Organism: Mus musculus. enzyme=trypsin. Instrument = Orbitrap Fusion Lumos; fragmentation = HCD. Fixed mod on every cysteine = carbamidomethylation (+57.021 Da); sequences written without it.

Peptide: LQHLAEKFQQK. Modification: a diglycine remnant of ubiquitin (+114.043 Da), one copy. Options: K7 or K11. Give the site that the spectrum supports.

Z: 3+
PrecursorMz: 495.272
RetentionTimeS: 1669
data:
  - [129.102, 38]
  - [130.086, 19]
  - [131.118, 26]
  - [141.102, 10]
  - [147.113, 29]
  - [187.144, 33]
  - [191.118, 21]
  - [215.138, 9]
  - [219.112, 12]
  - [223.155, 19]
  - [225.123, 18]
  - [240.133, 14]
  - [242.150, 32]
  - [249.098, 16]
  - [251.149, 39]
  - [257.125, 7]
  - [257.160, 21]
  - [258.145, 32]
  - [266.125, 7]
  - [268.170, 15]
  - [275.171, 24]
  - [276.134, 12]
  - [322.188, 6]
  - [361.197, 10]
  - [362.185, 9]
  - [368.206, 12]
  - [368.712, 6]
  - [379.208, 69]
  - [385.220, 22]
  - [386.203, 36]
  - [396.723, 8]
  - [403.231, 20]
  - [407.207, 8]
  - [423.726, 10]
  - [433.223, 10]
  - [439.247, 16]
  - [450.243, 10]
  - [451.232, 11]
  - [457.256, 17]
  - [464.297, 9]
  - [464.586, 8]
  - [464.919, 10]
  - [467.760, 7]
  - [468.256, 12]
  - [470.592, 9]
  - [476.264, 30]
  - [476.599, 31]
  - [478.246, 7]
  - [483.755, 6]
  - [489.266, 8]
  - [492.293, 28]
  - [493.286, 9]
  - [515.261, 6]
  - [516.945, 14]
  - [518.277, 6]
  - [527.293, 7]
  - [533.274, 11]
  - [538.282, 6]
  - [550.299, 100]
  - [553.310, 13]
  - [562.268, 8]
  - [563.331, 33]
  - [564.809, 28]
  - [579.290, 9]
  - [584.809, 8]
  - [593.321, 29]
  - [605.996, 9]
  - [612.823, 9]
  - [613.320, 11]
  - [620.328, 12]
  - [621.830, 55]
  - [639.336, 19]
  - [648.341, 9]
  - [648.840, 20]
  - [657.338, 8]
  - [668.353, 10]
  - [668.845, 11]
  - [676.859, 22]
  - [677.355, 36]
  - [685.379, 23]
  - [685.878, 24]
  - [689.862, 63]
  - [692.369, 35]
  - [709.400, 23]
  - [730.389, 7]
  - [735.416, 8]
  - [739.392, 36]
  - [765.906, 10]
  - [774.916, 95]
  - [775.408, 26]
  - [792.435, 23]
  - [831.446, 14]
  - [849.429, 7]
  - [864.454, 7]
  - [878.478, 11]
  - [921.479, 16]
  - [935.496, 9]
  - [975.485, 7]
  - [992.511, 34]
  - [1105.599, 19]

Assigned site K7: LQHLAEK[GG]FQQK. For y1 at 147.113, y2 at 275.171 and y4 at 550.299, K7 gives a match and placement on K11 gives none.

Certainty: almost certain
Fragment annotation: 129.10 is y1-H2O; 130.09 is y1-NH3; 147.11 is y1; 223.16 is HL-CO internal; 225.12 is b2-NH3; 242.15 is b2; 251.15 is HL internal; 257.13 is QQ internal; 257.16 is y2-H2O; 258.15 is y2-NH3; 266.13 is QH internal; 275.17 is y2; 276.13 is FQ internal; 322.19 is HLA internal; 361.20 is b3-H2O; 362.19 is b3-NH3; 379.21 is b3; 385.22 is y3-H2O; 386.20 is y3-NH3; 396.72 is y5^2; 403.23 is y3; 450.24 is QHLA internal; 451.23 is HLAE internal; 464.30 is a4; 467.76 is b7^2; 489.27 is precursor-H2O^3; 492.29 is b4; 533.27 is y4-NH3; 550.30 is y4; 553.31 is y8^2; 563.33 is b5; 612.82 is y9-H2O^2; 613.32 is y9-NH3^2; 621.83 is y9^2; 676.86 is y10-H2O^2; 677.36 is y10-NH3^2; 692.37 is b6; 775.41 is y5-NH3; 792.44 is y5; 921.48 is y6; 975.49 is y7-NH3; 992.51 is y7; 1105.60 is y8